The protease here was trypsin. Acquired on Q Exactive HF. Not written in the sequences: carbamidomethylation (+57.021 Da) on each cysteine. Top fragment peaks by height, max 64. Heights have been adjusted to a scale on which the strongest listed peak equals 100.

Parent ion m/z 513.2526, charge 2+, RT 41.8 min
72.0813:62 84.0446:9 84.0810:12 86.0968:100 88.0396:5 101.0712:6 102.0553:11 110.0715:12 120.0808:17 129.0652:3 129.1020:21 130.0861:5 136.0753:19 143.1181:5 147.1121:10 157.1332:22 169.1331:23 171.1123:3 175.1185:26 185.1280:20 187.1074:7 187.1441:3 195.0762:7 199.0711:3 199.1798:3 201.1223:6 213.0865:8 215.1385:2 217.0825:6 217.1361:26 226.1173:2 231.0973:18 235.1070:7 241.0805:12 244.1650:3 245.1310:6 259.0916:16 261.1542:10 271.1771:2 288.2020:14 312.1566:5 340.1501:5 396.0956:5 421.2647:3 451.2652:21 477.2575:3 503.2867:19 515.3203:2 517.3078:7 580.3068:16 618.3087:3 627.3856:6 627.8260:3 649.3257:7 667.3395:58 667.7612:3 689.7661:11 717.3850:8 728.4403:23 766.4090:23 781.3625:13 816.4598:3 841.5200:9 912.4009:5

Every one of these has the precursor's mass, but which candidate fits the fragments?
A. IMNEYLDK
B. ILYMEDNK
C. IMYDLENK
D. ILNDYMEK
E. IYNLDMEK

The answer is C. How many b and y ions match? 5 for A, 3 for B, 7 for C, 2 for D and 2 for E.

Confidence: 95%
Annotated peaks:
y(1)	147.1121
y(2)	261.1542
y(4)	503.2867
y(5)	618.3087
y(6)	781.3625
y(7)	912.4009
b(2)	245.1310
y(1)-18	129.1020
y(1)-17	130.0861
a(2)	217.1361
imm(E-18)	84.0446
imm(K-17)	84.0810
imm(L/I)	86.0968
imm(D)	88.0396
imm(E)	102.0553
imm(Y)	136.0753
Probably mixed in: EEVSEYLR (2+, m/z 512.75): y(1) 175.1185, b(2) 259.0916, y(2) 288.2020, y(3) 451.2652, y(4) 580.3068, y(5) 667.3395, y(6) 766.4090